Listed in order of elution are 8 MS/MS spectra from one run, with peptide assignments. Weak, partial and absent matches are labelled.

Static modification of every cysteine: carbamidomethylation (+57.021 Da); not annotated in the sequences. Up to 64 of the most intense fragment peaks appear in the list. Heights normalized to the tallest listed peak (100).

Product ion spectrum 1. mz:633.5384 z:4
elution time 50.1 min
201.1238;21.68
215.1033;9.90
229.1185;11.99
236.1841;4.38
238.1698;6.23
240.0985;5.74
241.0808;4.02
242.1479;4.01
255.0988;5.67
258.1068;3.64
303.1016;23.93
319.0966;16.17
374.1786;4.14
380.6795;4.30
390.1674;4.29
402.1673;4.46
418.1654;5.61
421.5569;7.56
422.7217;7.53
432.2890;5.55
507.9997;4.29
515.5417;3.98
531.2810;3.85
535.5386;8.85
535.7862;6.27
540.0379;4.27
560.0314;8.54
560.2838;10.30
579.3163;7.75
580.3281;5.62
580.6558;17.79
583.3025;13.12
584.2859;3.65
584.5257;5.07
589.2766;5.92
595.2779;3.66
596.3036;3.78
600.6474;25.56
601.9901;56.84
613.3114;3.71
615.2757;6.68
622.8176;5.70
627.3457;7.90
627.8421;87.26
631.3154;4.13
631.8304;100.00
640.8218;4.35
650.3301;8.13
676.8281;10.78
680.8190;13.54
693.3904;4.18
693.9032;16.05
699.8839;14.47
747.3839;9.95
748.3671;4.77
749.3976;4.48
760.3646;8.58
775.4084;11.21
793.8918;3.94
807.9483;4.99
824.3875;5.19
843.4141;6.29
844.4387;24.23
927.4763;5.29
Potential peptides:
1. VEQEDFVM(+15.99)EGHGK(+4.03)T(+79.97)PPPGEESK(+4.03) (very likely, 90%)
Monoisotopic mass: 2530.1175 Da | Error: +2.8 ppm | Organism: Homo sapiens
Fragment annotation: [(844.4387, "y8+"), (201.1238, "a2+"), (229.1185, "b2+"), (747.3839, "y7+"), (650.3301, "y6+"), (627.3457, "y12-H3PO4++"), (422.7217, "y8++"), (238.1698, "y2+"), (927.4763, "y9-H3PO4+"), (793.8918, "y15-H3PO4++"), (595.2779, "y16+++")]

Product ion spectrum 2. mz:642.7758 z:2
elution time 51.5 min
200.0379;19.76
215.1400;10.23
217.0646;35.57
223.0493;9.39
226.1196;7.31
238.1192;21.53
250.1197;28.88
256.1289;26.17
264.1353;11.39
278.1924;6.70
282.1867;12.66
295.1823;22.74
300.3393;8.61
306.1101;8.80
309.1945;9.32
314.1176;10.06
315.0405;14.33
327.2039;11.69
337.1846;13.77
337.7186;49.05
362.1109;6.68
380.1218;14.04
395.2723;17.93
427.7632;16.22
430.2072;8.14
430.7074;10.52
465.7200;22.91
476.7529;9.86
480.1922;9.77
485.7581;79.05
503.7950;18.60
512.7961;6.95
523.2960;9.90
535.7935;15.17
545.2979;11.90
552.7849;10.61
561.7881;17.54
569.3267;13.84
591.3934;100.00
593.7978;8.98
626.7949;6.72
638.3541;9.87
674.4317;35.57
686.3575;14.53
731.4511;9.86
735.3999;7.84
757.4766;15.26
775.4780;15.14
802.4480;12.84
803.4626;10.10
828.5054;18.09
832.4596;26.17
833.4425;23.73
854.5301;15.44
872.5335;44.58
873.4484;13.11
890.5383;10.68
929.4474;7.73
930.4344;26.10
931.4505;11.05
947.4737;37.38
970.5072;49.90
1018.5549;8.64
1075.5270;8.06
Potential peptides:
1. S(+79.97)M(+15.99)PTT(+79.97)PVLTR(+6.02) (near certain, 98%)
Monoisotopic mass: 1283.5329 Da | Error: +3.2 ppm | Organism: Homo sapiens
Fragment annotation: [(591.3934, "y5+"), (485.7581, "y8++"), (970.5072, "y8+"), (337.7186, "y6-H3PO4++"), (872.5335, "y8-H3PO4+"), (217.0646, "b2-H3PO4+"), (674.4317, "y6-H3PO4+"), (395.2723, "y3+"), (775.4780, "y7-H3PO4+"), (315.0405, "b2+"), (380.1218, "int PTT(+79.97)"), (873.4484, "y7+"), (282.1867, "y2+"), (215.1400, "int LT"), (314.1176, "b3-H3PO4+"), (476.7529, "y8-H2O++"), (362.1109, "int PTT(+79.97)-H2O")]

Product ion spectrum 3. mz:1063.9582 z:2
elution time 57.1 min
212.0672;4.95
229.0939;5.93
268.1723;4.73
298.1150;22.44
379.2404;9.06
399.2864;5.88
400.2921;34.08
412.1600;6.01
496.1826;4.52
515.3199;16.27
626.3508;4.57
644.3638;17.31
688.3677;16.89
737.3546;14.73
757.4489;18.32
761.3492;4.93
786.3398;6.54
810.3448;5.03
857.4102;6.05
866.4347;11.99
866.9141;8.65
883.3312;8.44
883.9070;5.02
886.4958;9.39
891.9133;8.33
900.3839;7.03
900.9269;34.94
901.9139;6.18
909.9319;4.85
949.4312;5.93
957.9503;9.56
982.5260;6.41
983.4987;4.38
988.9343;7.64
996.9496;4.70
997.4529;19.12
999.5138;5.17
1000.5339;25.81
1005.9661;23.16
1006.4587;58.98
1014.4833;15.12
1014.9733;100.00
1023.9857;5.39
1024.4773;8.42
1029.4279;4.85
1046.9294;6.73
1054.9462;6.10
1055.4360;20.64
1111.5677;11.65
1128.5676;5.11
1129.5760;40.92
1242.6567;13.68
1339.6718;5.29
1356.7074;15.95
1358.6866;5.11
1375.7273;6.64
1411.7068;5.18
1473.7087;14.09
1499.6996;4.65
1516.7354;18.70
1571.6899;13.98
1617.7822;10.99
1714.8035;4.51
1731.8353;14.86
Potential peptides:
1. NNS(+79.97)NTCNIENELEDSR(+6.02)K(+4.03) (near certain, 99%)
Monoisotopic mass: 2125.8981 Da | Error: +1.8 ppm | Organism: Homo sapiens
Fragment annotation: [(1014.9733, "parent-H3PO4++"), (1129.5760, "y9+"), (900.9269, "y15-H3PO4++"), (400.2921, "y3+"), (1000.5339, "y8+"), (298.1150, "b3-H3PO4+"), (1516.7354, "y12+"), (757.4489, "y6+"), (644.3638, "y5+"), (515.3199, "y4+"), (1356.7074, "y11+"), (1731.8353, "y14+"), (1242.6567, "y10+"), (1111.5677, "y9-H2O+"), (1617.7822, "y13+"), (957.9503, "y16-H3PO4++"), (886.4958, "y7+"), (982.5260, "y8-H2O+"), (1054.9462, "parent-H2O++"), (857.4102, "y14-H2O++"), (412.1600, "b4-H3PO4+"), (229.0939, "b2+"), (1339.6718, "y11-NH3+"), (212.0672, "b2-NH3+"), (1499.6996, "y12-NH3+"), (626.3508, "y5-H2O+"), (1714.8035, "y14-NH3+"), (983.4987, "y8-NH3+")]

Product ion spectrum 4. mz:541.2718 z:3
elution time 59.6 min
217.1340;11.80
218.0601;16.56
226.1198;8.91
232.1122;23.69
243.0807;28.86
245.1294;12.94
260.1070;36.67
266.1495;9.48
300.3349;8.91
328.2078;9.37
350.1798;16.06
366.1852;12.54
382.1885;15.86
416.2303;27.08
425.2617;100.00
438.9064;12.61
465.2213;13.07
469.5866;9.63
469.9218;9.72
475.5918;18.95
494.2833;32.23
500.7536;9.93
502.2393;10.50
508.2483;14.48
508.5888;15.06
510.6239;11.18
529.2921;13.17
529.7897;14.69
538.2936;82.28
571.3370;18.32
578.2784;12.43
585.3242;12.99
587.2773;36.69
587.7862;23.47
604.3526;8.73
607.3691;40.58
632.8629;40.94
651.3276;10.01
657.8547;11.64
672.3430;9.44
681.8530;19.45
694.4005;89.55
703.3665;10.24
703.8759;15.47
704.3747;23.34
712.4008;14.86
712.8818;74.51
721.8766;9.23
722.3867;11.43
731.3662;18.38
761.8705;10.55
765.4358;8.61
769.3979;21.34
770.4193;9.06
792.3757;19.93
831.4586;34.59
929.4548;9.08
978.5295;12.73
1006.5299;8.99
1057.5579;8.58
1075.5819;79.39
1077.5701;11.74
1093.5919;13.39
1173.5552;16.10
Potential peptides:
1. VCGK(+4.03)PFHSLS(+79.97)PFR(+6.02) (near certain, 99%)
Monoisotopic mass: 1620.7881 Da | Error: +3.4 ppm | Organism: Homo sapiens
Fragment annotation: [(425.2617, "y3+"), (694.4005, "y6-H3PO4+"), (538.2936, "y9-H3PO4++"), (1075.5819, "y9-H3PO4+"), (712.8818, "y12-H3PO4++"), (632.8629, "y11-H3PO4++"), (607.3691, "y5-H3PO4+"), (587.2773, "y9++"), (260.1070, "b2+"), (831.4586, "y7-H3PO4+"), (494.2833, "y4-H3PO4+"), (416.2303, "y7-H3PO4++"), (232.1122, "a2+"), (792.3757, "y6+"), (681.8530, "y11++"), (218.0601, "int CG"), (1173.5552, "y9+"), (350.1798, "int CGK(+4.03)"), (382.1885, "int PFH"), (508.2483, "y12+++"), (465.2213, "y7++"), (245.1294, "int PF"), (978.5295, "y8-H3PO4+"), (578.2784, "y9-H2O++"), (217.1340, "int PF-CO"), (761.8705, "y12++"), (672.3430, "b12-H3PO4++"), (328.2078, "y2+"), (604.3526, "y10-H3PO4++")]

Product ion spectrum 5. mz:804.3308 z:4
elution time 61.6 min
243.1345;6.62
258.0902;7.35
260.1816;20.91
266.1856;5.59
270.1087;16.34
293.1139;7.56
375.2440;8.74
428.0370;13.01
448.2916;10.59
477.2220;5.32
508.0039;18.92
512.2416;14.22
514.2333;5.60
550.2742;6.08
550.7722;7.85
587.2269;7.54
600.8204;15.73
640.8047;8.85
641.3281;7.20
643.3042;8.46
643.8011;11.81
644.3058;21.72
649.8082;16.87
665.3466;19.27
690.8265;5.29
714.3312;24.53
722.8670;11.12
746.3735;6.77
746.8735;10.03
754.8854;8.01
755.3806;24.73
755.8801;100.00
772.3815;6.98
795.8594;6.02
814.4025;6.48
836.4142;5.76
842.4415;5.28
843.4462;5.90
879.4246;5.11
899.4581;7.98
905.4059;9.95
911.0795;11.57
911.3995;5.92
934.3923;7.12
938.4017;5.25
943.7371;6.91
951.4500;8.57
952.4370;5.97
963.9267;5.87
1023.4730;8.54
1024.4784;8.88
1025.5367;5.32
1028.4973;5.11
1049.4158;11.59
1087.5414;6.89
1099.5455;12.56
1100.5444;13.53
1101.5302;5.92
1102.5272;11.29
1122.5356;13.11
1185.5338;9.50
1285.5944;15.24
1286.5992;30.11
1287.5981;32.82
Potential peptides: none found

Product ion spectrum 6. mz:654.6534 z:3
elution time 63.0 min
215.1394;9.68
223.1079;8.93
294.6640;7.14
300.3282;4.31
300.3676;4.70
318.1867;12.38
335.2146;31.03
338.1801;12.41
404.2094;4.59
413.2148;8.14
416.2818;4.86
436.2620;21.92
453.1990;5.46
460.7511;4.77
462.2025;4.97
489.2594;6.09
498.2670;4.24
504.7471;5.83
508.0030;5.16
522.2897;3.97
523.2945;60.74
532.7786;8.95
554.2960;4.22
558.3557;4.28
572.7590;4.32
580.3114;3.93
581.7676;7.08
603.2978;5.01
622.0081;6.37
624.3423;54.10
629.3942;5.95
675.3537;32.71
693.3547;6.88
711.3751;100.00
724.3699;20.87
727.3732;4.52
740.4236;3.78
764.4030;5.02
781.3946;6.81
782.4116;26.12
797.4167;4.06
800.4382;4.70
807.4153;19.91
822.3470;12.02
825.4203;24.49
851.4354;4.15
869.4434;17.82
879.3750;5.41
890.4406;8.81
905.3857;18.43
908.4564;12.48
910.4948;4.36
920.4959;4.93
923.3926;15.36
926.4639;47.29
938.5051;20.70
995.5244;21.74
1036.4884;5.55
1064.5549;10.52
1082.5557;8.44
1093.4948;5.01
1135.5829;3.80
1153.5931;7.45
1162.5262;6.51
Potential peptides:
1. SYS(+79.97)R(+6.02)LETLGSASTSTPGR(+6.02) (likely, 70%)
2. S(+79.97)YSR(+6.02)LETLGSASTSTPGR(+6.02) (long shot, 30%)
The site of the modification is ambiguous.
Organism: Homo sapiens
Fragment annotation (best match): [(711.3751, "y7+"), (523.2945, "y5+"), (624.3423, "y6+"), (926.4639, "y10+"), (335.2146, "y3+"), (782.4116, "y8+"), (825.4203, "b7-H3PO4+"), (436.2620, "y4+"), (995.5244, "b9-H3PO4+"), (724.3699, "b6-H3PO4+"), (938.5051, "b8-H3PO4+"), (905.3857, "b7-H2O+"), (869.4434, "y9+"), (923.3926, "b7+"), (908.4564, "y10-H2O+"), (318.1867, "y3-NH3+"), (822.3470, "b6+"), (215.1394, "int TL"), (223.1079, "a2+"), (1082.5557, "b10-H3PO4+"), (413.2148, "b7-H3PO4++"), (1153.5931, "b11-H3PO4+"), (581.7676, "b10-H2O++"), (1162.5262, "b10-H2O+"), (1036.4884, "b8+"), (453.1990, "b7-H2O++"), (764.4030, "y8-H2O+"), (1093.4948, "b9+"), (462.2025, "b7++"), (498.2670, "b9-H3PO4++"), (851.4354, "y9-H2O+")]

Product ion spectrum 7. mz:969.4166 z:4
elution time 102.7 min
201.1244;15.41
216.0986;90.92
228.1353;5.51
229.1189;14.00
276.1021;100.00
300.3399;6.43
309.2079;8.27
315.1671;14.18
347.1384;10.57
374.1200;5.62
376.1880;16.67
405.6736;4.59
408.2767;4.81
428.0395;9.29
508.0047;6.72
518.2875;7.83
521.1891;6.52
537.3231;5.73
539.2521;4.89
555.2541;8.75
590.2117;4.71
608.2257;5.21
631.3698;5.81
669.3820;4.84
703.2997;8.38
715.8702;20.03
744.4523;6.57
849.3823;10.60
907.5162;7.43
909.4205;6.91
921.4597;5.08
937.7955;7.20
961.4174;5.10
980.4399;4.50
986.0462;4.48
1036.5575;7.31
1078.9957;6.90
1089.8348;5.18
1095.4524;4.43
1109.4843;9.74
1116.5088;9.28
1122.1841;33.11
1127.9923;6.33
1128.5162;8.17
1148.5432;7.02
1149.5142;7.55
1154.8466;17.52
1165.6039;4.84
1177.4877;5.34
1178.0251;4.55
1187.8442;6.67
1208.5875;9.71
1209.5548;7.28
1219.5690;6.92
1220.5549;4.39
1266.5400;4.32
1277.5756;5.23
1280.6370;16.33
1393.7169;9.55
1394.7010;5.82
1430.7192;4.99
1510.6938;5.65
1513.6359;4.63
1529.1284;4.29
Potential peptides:
1. SQVPPFDSHEVAEVGFS(+79.97)S(+79.97)NDDEDK(+4.03)DDDVIEVTGK(+4.03) (long shot, 35%)
2. SQVPPFDS(+79.97)HEVAEVGFS(+79.97)SNDDEDK(+4.03)DDDVIEVTGK(+4.03) (long shot, 10%)
3. SQVPPFDS(+79.97)HEVAEVGFSS(+79.97)NDDEDK(+4.03)DDDVIEVTGK(+4.03) (long shot, 10%)
4. anything else (toss-up, 45%)
The site of the modification is ambiguous.
Fragment annotation (best match): [(216.0986, "b2+"), (315.1671, "b3+"), (309.2079, "y3+"), (537.3231, "y5+"), (1277.5756, "b12-NH3+"), (408.2767, "y4+")]

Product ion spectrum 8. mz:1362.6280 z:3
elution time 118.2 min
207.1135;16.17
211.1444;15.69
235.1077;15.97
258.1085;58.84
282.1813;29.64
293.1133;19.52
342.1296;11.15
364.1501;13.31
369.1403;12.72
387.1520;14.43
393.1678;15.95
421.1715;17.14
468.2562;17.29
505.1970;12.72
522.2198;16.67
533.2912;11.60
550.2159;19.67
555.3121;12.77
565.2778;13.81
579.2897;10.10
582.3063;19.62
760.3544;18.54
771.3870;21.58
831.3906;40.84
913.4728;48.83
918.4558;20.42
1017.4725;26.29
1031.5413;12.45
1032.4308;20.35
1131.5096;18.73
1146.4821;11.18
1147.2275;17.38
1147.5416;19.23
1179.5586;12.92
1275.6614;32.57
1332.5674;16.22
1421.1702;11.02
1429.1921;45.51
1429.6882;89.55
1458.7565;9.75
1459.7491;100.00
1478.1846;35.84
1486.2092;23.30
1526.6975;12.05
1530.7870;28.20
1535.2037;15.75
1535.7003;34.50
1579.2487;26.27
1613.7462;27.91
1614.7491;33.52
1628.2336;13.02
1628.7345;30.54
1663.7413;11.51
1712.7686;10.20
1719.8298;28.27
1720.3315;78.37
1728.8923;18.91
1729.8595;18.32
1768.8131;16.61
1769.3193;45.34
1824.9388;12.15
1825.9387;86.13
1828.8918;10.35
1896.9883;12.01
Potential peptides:
1. GEAYEPLAWNPEES(+79.97)TGGPHSAPPTAPSPFLFSETTAMK(+4.03) (toss-up, 55%)
2. GEAYEPLAWNPEEST(+79.97)GGPHSAPPTAPSPFLFSETTAMK(+4.03) (long shot, 25%)
3. GEAYEPLAWNPEESTGGPHS(+79.97)APPTAPSPFLFSETTAMK(+4.03) (long shot, 10%)
The site of the modification is ambiguous.
Organism: Homo sapiens
Fragment annotation (best match): [(1459.7491, "y13+"), (1429.6882, "y28-H3PO4++ M+1"), (1825.9387, "y17+"), (1720.3315, "y33-H3PO4++ M+1"), (258.1085, "b3+"), (913.4728, "y17++"), (1429.1921, "y28-H3PO4++"), (1769.3193, "y33++ M+1"), (831.3906, "b8+"), (1478.1846, "y28++"), (1535.7003, "b30-H3PO4++"), (1275.6614, "y11+"), (1628.7345, "y30++ M+1"), (282.1813, "y2+"), (1719.8298, "y33-H3PO4++"), (1530.7870, "y14+"), (1017.4725, "b9+"), (1579.2487, "y30-H3PO4++"), (1486.2092, "y29-H3PO4++"), (771.3870, "y7+"), (918.4558, "y8+"), (550.2159, "b5+"), (582.3063, "int PLAWN"), (293.1133, "int YE"), (1728.8923, "y16+"), (1131.5096, "b10+"), (760.3544, "b7+"), (421.1715, "b4+"), (522.2198, "a5+"), (1768.8131, "y33++"), (207.1135, "int AY-CO"), (235.1077, "int AY"), (1535.2037, "y29++"), (211.1444, "int PL"), (364.1501, "int EAY"), (1628.2336, "y30++"), (555.3121, "y5+"), (1031.5413, "y9+"), (1526.6975, "y29-NH3++"), (1896.9883, "y18+"), (1663.7413, "y31++")]

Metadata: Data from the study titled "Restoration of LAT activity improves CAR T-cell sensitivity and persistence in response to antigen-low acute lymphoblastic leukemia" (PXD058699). Taxon: Homo sapiens. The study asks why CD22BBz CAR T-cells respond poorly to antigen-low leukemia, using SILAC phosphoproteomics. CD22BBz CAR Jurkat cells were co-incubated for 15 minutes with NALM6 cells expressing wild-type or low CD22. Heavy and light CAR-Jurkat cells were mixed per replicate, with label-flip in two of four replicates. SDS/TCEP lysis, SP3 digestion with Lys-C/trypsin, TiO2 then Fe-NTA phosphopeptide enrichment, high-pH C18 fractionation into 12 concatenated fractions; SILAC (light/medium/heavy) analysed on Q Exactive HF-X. Conditions of this sample: strain: Jurkat (CD22BBz CAR clone) co-incubated with NALM6; material: cells; time: 15 min co-incubation; extract: phosphopeptides (TiO2 and Fe-NTA enrichment); fraction: high pH fraction 11. Proteins were cut into peptides with trypsin. Fragmentation by HCD; spectra measured on Q Exactive HF-X.